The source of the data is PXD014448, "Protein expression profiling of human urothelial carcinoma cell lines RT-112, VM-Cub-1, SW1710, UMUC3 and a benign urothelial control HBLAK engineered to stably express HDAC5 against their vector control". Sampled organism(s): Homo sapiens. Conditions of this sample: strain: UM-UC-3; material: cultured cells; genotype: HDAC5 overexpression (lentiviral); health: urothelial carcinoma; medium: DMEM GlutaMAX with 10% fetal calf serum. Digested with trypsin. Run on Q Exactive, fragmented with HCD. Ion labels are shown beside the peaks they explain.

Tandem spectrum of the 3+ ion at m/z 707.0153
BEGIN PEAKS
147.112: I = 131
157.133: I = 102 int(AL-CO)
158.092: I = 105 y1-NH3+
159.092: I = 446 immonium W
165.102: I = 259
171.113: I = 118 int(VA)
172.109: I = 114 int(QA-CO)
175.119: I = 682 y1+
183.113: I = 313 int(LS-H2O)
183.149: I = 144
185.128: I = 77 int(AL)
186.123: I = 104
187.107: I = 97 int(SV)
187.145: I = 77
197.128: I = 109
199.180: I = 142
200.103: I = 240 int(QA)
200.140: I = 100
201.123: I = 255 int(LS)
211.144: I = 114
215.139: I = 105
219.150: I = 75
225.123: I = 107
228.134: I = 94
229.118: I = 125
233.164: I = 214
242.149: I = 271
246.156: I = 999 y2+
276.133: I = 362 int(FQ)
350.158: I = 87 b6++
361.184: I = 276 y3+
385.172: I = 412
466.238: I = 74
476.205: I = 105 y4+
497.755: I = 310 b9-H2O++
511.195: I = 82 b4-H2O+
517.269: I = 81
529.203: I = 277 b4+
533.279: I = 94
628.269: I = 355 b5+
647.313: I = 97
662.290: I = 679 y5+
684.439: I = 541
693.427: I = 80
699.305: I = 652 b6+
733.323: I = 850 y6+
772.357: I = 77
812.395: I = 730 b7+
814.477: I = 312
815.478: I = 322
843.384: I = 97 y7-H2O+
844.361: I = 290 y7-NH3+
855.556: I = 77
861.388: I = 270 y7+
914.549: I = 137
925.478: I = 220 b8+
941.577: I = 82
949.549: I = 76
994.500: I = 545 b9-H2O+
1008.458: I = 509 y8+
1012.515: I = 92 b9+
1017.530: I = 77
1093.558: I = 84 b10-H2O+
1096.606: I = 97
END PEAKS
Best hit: (ac)-FSDHVALLSVFQAWDDAR (prob. 80%)
Measured neutral mass: 2118.024 Da